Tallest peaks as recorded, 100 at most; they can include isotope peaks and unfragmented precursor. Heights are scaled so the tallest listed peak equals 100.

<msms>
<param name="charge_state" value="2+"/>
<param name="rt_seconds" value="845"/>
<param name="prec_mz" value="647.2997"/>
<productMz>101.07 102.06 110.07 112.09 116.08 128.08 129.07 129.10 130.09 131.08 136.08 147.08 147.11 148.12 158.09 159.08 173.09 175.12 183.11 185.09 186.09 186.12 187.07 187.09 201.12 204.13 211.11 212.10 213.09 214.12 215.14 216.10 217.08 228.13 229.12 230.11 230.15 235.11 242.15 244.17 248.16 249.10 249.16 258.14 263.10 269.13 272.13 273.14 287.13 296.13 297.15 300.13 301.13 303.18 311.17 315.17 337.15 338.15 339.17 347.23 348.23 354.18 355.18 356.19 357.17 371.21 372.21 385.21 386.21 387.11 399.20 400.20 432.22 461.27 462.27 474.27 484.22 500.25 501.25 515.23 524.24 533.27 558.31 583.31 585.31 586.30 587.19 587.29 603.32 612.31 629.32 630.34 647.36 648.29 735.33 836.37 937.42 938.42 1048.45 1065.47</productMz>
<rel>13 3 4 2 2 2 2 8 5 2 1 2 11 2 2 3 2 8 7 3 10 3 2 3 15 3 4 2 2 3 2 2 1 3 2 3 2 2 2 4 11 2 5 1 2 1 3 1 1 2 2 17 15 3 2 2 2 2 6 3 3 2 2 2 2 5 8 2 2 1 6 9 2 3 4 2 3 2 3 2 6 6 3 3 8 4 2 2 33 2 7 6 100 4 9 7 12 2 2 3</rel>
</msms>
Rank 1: EVQTTSDTERQ, firm, 99%
Modified residues: none
Molecular formula: C50H84N16O24
Calculated mass: 1292.5844 Da
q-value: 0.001
Order not shown by the fragments: E1-V2, S6-D7
Peak annotations: y1 = 147.08; y2 = 303.18; y3 = 432.22; y4 = 533.27; y6 = 735.33; y7 = 836.37; y8 = 937.42; y9 = 1065.47; b2 = 229.12; b3 = 357.17; y1-H2O = 129.07; y9-NH3 = 1048.45; y9-H2O 2+ = 524.24; b2-H2O = 211.11; b3-H2O = 339.17; a1 = 102.06; a2 = 201.12; imm. Q = 101.07; imm. R-NH3 = 112.09

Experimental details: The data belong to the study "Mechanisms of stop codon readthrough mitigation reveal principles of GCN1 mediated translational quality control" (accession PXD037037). Species in the dataset: Caenorhabditis elegans and Homo sapiens. Enzyme: trypsin. Acquired on Q Exactive HF with HCD.